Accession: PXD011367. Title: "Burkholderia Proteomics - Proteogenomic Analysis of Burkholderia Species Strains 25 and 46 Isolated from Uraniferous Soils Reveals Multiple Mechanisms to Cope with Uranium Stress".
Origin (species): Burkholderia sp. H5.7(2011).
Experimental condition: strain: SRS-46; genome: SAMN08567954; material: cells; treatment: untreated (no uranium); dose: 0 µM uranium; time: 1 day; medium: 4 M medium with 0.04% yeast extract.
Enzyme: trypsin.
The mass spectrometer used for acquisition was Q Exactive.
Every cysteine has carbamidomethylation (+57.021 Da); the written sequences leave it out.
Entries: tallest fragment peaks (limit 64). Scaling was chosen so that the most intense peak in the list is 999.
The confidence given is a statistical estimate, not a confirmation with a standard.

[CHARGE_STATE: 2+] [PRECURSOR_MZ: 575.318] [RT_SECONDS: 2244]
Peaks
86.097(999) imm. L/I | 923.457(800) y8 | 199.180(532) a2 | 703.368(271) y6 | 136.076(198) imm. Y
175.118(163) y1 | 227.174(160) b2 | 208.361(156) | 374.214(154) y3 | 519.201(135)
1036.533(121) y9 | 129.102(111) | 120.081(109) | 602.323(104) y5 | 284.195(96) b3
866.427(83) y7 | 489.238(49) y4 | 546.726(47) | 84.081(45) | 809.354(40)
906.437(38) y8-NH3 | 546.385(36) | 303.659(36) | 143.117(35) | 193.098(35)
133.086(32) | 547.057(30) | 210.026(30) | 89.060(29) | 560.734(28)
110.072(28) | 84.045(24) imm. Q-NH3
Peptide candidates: {"ILGYTLDAQR": 0.99}
Calculated monoisotopic mass: 1148.6190 Da | Share of listed intensity explained: 80% | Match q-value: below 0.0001 | Residues whose order the peaks leave open: A8-Q9